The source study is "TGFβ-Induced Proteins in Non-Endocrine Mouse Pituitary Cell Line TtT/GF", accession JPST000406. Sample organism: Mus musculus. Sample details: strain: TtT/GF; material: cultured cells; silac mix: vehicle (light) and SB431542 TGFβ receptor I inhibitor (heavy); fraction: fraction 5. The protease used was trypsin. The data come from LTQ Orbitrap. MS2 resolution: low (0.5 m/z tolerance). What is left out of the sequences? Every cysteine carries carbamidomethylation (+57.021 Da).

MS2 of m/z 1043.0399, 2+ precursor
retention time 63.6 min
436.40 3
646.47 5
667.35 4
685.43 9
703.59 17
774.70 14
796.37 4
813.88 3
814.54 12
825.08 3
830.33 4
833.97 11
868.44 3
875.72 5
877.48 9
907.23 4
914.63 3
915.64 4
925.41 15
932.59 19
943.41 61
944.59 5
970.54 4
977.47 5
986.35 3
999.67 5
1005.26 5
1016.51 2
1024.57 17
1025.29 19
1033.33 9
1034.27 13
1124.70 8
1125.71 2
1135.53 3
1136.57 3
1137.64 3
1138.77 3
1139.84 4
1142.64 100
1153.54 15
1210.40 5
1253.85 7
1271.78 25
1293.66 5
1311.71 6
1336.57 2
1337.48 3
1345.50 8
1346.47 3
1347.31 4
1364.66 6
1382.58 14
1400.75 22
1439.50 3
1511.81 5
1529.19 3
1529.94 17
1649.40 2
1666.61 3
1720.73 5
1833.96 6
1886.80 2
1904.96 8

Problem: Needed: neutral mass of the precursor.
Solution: 2084.065 Da, i.e. (m/z − 1.00728) × 2.

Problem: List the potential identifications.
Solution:
- ISMSHEEEPLGTAGPLALAR[Label:13C(6)] [0.99]

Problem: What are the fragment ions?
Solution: 436.40 (y4); 646.47 (y6); 667.35 (b6-H2O); 685.43 (b6 or y7-H2O); 703.59 (y7); 774.70 (y8); 796.37 (b7-H2O); 814.54 (b7); 833.97 (y16^2); 875.72 (y9); 877.48 (y17^2); 914.63 (y10-H2O); 925.41 (b8-H2O); 932.59 (y10); 943.41 (b8); 944.59 (b8 isotope); 1034.27 (precursor-H2O^2); 1124.70 (y12-H2O); 1135.53 (b10-H2O); 1142.64 (y12); 1153.54 (b10); 1210.40 (b11); 1253.85 (y13-H2O); 1271.78 (y13); 1293.66 (b12-H2O); 1311.71 (b12); 1364.66 (b13-H2O); 1382.58 (b13); 1400.75 (y14); 1439.50 (b14); 1511.81 (y15-H2O); 1529.94 (y15); 1720.73 (b17); 1833.96 (b18); 1904.96 (b19)

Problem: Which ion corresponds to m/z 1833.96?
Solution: That peak, m/z 1833.96, is b18: the first 18 residues (ISMSHEEEPLGTAGPLAL), charge 1+.

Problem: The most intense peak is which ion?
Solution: m/z 1142.64 is assigned as y12, that is, the last 12 residues (PLGTAGPLALAR), charge 1+.

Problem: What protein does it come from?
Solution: Mannose-1-phosphate guanylyltransferase catalytic subunit beta (Gmppb, Q8BTZ7), residues 75 to 94.